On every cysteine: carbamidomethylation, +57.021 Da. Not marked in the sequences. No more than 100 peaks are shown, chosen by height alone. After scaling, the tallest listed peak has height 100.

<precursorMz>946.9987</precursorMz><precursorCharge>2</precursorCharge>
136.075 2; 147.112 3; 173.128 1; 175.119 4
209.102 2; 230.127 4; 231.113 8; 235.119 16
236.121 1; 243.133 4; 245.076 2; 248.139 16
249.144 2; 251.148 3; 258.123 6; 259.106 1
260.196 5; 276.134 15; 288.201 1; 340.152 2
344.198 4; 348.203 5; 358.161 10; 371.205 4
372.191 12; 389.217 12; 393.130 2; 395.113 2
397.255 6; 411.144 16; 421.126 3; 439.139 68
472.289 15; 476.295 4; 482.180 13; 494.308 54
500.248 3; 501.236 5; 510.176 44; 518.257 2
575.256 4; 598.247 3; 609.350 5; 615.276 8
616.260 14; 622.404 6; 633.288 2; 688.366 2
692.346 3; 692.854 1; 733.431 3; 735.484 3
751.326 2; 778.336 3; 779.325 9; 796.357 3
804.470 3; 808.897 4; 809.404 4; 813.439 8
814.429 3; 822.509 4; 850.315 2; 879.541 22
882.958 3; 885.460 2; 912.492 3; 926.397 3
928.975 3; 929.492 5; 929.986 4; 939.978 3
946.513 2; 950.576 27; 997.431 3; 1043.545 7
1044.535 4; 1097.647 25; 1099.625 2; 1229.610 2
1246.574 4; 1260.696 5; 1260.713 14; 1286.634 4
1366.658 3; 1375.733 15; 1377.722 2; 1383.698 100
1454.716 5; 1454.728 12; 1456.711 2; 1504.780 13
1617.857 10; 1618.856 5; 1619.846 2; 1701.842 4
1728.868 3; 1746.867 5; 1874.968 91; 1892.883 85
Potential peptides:
1. QFLEDYFAGSLKPHIK: 0.99
Calculated monoisotopic mass: 1891.9832 Da
Precursor mass error: -0.2 ppm
Bonds covered: 15 of 15
Protein: Protein disulfide-isomerase (NEMVEDRAFT_v1g218982, A7SXD7)
Neutral mass: 1891.983 Da
Order not shown by the fragments: none
Peak labels:
y1 147.112
y2 260.196
y3 397.255
y4 494.308
y5 622.404
y6 735.484
y7 822.509
y8 879.541
y9 950.576
y10 1097.647
y11 1260.713
y12 1375.733
y12^2 688.366
y13 1504.780
y14 1617.857
y15^2 882.958
b2 276.134
b3 389.217
b4 518.257
b5 633.288
b6 796.357
b15 1746.867
y4-H2O 476.295
b2-H2O 258.123
b2-NH3 259.106
b3-H2O 371.205
b3-NH3 372.191
b4-H2O 500.248
b4-NH3 501.236
b5-H2O 615.276
b5-NH3 616.260
b6-H2O 778.336
b6-NH3 779.325
b7-NH3 926.397
b8-NH3 997.431
b14-NH3^2 808.897
b15-H2O 1728.868
a2 248.139
int. LED-H2O 340.152
int. PHI 348.203
int. LED 358.161
imm(Y) 136.075
a2 isotope 249.144
b14-NH3^2 isotope 809.404
y14 isotope 1618.856
y14 2nd isotope 1619.846

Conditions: organism=Nematostella vectensis. Proteolysis was carried out with trypsin. Instrument for these spectra: Q Exactive. The peak lists were processed by MaxQuant, which moves fragments of known charge to their 1+ m/z.